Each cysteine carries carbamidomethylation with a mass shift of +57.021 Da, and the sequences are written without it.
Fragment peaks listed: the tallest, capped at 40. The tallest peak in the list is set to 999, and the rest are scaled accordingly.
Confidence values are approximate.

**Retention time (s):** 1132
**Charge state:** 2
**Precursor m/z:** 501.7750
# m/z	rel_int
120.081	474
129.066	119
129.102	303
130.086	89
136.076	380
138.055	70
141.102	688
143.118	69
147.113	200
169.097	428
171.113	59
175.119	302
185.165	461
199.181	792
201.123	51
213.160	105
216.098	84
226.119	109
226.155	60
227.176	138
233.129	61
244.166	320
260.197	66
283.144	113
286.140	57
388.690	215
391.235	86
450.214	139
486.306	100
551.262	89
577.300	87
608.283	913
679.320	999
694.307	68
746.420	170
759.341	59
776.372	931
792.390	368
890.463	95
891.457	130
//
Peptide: LIPAGTGMSR
ID confidence: 99%
Mods: none
Mass error: +2.6 ppm
Observed mass: 1001.535 Da
Order not shown by the fragments: G7-S9
Peaks accounted for:
679.320: y7
776.372: y8
608.283: y6
199.181: a2
141.102: internal PA-CO
169.097: internal PA
175.119: y1
388.690: y8^2
450.214: y4
227.176: b2
129.066: internal AG
226.119: internal PAG
551.262: y5
216.098: internal GTG
759.341: y8-NH3
Another precursor seems to contribute: IVSQGEFPK, charge 2, m/z 502.77; its peaks: y1 147.113, b2 213.160, y2 244.166, y3 391.235, y5 577.300, y7 792.390, y8 891.457

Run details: Protease: trypsin. Instrument used: Q Exactive HF. Fragmentation used: HCD.